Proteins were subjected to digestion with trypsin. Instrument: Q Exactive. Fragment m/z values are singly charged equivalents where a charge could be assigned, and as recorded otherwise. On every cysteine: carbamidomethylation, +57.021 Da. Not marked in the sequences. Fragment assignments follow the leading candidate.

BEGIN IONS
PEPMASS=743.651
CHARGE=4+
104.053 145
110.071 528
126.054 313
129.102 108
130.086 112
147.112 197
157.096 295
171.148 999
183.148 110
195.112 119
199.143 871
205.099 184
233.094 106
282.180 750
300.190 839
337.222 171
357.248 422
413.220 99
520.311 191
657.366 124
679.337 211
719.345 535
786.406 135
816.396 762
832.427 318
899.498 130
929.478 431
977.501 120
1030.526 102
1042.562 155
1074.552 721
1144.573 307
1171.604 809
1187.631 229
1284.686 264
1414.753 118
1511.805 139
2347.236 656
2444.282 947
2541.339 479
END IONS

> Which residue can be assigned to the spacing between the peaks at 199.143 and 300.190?
The separation is 101.047, consistent with threonine (T) at residue mass 101.048.

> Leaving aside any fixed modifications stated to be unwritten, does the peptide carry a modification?
No modification to report.

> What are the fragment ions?
104.053 [M immonium] | 110.071 [H immonium] | 129.102 [y1-H2O] | 130.086 [y1-NH3] | 147.112 [y1] | 157.096 [GV internal] | 171.148 [a2] | 195.112 [PP internal] | 199.143 [b2] | 205.099 [TM-CO internal] | 233.094 [TM internal] | 282.180 [b3-H2O] | 300.190 [b3] | 357.248 [y3] | 413.220 [b4-H2O] | 520.311 [y4] | 657.366 [y5] | 786.406 [y6] | 899.498 [y7] | 1030.526 [y8] | 1144.573 [y9] | 2347.236 [y21] | 2444.282 [y22] | 2541.339 [y23]

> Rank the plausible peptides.
- VVTMPPPSSGGVHLIEILNMLEHYPIK, 99%